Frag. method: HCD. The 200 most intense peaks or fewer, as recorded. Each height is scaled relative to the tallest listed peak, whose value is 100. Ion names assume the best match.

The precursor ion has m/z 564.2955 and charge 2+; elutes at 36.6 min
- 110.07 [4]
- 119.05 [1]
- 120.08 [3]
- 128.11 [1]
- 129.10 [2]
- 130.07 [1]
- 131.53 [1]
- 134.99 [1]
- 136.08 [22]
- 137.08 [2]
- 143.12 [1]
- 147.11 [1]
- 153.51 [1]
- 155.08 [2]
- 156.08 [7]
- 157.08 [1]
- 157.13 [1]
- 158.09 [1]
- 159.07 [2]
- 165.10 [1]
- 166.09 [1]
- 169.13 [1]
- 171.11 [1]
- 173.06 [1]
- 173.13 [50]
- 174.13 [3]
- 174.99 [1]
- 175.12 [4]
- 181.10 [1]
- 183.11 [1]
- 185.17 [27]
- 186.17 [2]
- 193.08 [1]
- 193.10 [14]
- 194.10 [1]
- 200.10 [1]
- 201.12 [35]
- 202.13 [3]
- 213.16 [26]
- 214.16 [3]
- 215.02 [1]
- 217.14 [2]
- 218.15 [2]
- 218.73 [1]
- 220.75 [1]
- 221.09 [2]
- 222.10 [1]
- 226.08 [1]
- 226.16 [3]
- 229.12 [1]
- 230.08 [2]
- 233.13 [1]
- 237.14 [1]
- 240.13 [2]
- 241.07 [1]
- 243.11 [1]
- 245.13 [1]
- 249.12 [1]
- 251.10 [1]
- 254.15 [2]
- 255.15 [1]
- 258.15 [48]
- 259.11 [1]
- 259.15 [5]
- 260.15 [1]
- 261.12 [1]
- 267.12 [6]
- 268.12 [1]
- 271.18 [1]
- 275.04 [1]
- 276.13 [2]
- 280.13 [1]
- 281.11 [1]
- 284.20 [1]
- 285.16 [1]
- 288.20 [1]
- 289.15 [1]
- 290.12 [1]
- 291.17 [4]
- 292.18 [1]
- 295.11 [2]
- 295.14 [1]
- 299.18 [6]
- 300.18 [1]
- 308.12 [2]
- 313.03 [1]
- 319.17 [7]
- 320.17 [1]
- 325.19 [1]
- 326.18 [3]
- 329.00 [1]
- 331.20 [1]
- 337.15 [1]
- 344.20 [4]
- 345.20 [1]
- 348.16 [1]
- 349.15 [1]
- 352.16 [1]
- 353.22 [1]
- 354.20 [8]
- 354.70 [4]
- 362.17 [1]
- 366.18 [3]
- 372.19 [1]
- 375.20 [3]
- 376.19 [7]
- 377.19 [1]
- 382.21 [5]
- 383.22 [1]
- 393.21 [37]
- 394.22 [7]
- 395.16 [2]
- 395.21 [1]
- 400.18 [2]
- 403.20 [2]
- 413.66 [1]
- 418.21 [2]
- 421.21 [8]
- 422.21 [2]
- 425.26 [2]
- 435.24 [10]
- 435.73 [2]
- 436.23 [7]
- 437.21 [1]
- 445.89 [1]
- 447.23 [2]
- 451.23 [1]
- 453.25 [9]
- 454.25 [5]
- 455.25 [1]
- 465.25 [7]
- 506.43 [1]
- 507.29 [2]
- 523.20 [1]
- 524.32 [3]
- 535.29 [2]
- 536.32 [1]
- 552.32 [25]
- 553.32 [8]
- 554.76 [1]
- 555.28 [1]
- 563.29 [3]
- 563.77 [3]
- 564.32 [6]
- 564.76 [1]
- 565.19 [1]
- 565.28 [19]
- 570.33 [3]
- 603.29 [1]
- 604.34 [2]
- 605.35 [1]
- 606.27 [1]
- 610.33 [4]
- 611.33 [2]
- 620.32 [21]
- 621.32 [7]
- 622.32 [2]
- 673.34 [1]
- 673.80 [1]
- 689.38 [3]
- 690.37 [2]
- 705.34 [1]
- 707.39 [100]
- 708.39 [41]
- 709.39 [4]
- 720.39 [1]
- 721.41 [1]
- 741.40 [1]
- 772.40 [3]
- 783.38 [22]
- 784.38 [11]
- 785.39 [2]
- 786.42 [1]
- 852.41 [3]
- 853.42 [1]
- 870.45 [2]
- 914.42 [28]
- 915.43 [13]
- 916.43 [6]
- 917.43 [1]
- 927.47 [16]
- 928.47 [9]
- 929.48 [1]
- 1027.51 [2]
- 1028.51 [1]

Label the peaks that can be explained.
110.07 = immonium H, 136.08 = immonium Y, 137.08 = immonium Y iso1, 143.12 = internal-LG-CO, 155.08 = internal-PG, 156.08 = y1+, 157.08 = y1+ iso1, 171.11 = internal-LG, 173.13 = a2+, 174.13 = a2+ iso1, 183.11 = b2-H2O+, 193.10 = internal-GY-CO, 194.10 = internal-GY-CO iso1, 200.10 = internal-QA, 201.12 = b2+, 202.13 = b2+ iso1, 221.09 = internal-GY, 222.10 = internal-GY iso1, 233.13 = internal-YP-CO, 237.14 = y2-H2O+, 240.13 = b3-H2O+, 254.15 = internal-PGV, 255.15 = y2+, 258.15 = b3+, 259.15 = b3+ iso1, 260.15 = b3+ iso2, 261.12 = internal-YP, 285.16 = internal-GVQ, 326.18 = y3+, 354.20 = y7++, 354.70 = y7++ iso1, 382.21 = internal-PGVQ, 383.22 = internal-PGVQ iso1, 393.21 = a4+, 394.22 = a4+ iso1, 403.20 = b4-H2O+, 421.21 = b4+, 422.21 = b4+ iso1, 435.73 = y8++, 436.23 = y4-H2O+, 437.21 = y4-NH3+, 453.25 = internal-PGVQA, 454.25 = y4+, 552.32 = internal-PGVQAV, 553.32 = internal-PGVQAV iso1, 610.33 = y6+, 611.33 = y6+ iso1, 707.39 = y7+, 708.39 = y7+ iso1, 709.39 = y7+ iso2, 870.45 = y8+, 927.47 = y9+, 928.47 = y9+ iso1, 929.48 = y9+ iso2

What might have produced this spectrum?
SLGYPGVQAVH (almost certain)

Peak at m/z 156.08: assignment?
m/z 156.08 is due to y1+, that is, the last residue (H), charge 1+.

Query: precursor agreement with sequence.
Against the calculated m/z of 564.2958, the error is -0.6 ppm.

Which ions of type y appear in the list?
y1, y2, y3, y4, y6, y7, y8 and y9.

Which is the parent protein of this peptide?
Macrophage scavenger receptor types I and II (MSR1, P21757), residues 390 to 400.